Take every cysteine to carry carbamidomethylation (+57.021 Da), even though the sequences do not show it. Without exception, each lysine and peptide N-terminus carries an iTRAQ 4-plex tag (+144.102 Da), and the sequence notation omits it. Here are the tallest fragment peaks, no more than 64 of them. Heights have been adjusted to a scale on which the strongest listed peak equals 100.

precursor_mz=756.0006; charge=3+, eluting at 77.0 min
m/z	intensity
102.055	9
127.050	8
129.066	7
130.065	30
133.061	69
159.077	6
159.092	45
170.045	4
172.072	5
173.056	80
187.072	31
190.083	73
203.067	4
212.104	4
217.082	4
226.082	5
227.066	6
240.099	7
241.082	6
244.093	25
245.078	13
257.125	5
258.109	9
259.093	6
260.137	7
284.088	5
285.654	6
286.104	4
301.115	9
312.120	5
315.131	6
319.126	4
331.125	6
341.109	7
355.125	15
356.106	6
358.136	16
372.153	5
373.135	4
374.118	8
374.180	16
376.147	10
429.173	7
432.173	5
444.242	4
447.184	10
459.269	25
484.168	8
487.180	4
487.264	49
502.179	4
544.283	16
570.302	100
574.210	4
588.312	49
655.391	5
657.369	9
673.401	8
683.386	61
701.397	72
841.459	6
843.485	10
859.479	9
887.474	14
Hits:
1) DNLTLWTSDQQDEEAGEGN - 99%
Mods: only the fixed ones
Bonds covered: 11 of 18
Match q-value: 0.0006
Protein match: 14-3-3 protein eta (YWHAH, Q04917)
Protein positions: 228-246
Protein's organism: Homo sapiens
Order taken from the database: T7-E14
Fragment annotation:
| m/z | ion |
|---|---|
| 102.055 | imm E |
| 129.066 | int. AG |
| 133.061 | y1 |
| 159.077 | int. GE-28 |
| 159.092 | imm W |
| 172.072 | y2-18 |
| 173.056 | y2-17 |
| 187.072 | int. GE |
| 190.083 | y2 |
| 203.067 | int. SD |
| 217.082 | int. DE-28 |
| 227.066 | int. DE-18 |
| 240.099 | int. EAG-18 |
| 241.082 | int. EE-18 |
| 244.093 | int. DQ |
| 245.078 | int. DE |
| 257.125 | int. QQ |
| 258.109 | int. EAG |
| 259.093 | int. EE |
| 260.137 | b1 |
| 301.115 | y3-18 |
| 315.131 | int. AGEG |
| 319.126 | y3 |
| 331.125 | int. SDQ |
| 355.125 | int. QDE-18 |
| 358.136 | y4-18 |
| 372.153 | int. DQQ |
| 373.135 | int. QDE |
| 374.118 | int. DEE |
| 374.180 | b2 |
| 376.147 | y4 |
| 429.173 | y5-18 |
| 432.173 | int. TSDQ |
| 447.184 | y5 |
| 459.269 | a3 |
| 487.180 | int. DQQD |
| 487.264 | b3 |
| 502.179 | int. QDEE |
| 570.302 | b4-18 |
| 588.312 | b4 |
| 673.401 | a5 |
| 683.386 | b5-18 |
| 701.397 | b5 |
| 859.479 | a6 |
| 887.474 | b6 |

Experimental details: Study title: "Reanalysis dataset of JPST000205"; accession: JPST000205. Sample organism: Homo sapiens. iTRAQ 4-plex labelled peptides from HCT116 clones, SCX fractionation, reversed-phase LC-MS/MS on LTQ Orbitrap Velos with HCD (and CID) fragmentation. Experimental condition: strain: HCT116; material: cells; health: colorectal cancer; itraq mix: metastatic clone (116, 117) vs non-metastatic parent clone (114, 115). Digestion of the proteins employed trypsin. Data were collected on LTQ Orbitrap Velos.